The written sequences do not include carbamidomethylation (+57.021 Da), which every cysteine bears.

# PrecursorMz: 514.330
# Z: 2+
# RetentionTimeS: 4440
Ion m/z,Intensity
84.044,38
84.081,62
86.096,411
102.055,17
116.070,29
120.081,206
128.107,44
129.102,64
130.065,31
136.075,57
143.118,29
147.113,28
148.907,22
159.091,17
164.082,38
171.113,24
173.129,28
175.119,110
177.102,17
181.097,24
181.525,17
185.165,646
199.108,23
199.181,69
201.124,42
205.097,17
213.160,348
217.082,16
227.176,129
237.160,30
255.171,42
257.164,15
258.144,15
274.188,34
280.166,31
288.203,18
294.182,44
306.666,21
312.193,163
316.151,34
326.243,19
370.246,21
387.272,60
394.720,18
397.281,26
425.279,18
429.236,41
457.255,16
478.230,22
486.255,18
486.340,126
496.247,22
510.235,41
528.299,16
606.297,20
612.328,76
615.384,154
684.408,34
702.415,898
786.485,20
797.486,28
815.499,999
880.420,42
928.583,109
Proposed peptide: VLISEVLVR [0.99]
Modifications: none
Intensity explained: 75%
Bonds covered: 8 of 8
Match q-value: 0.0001
Precursor neutral mass: 1026.645 Da
Ion assignments:
175.119 y1
274.188 y2
387.272 y3
486.340 y4
615.384 y5
702.415 y6
815.499 y7
928.583 y8
213.160 b2
326.243 b3
257.164 y2-NH3
370.246 y3-NH3
684.408 y6-H2O
797.486 y7-H2O
185.165 a2
173.129 internal-IS-CO
199.181 internal-LI-CO
201.124 internal-IS
217.082 internal-SE
227.176 internal-LI
316.151 internal-SEV
429.236 internal-ISEV
84.044 imm. E-H2O
86.096 imm. L/I
102.055 imm. E

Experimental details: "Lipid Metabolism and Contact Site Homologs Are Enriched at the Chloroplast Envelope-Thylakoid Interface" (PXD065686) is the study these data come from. In terms of species, the sample is from Lathyrus oleraceus. The sample: material: chloroplast membrane fraction; extract: sucrose gradient membrane fraction, in-gel tryptic digest. Enzyme: trypsin. The instrument in this experiment was Orbitrap Eclipse.